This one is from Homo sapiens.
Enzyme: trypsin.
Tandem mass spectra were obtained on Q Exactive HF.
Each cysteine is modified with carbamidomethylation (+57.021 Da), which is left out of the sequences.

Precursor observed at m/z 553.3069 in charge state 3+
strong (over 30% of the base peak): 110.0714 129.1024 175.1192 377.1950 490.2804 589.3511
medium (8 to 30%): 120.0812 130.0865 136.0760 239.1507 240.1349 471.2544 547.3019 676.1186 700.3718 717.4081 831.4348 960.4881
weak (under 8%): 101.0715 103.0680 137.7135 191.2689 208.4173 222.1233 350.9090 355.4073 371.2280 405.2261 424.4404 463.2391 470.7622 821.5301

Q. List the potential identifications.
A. QKLEKAENQVLAMR (confidence 99%)

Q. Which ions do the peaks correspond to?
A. 101.0715 [a1], 120.0812 [b2-H2O++], 175.1192 [y1], 239.1507 [b2-H2O], 240.1349 [b2-NH3], 371.2280 [internal KLE], 377.1950 [y3], 405.2261 [b7-H2O++], 471.2544 [b8++], 490.2804 [y4], 547.3019 [p-H2O+++], 589.3511 [y5], 700.3718 [y6-NH3], 717.4081 [y6], 831.4348 [y7], 960.4881 [y8]

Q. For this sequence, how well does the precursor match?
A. The calculated m/z comes out at 553.3067, for an error of +0.4 ppm.

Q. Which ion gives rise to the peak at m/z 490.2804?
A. m/z 490.2804 is identified as y4, representing the last 4 residues (LAMR), charge 1+.

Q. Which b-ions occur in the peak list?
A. b8.

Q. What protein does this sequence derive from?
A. B-cell receptor-associated protein 31 (BCAP31, P51572), residues 200 to 213.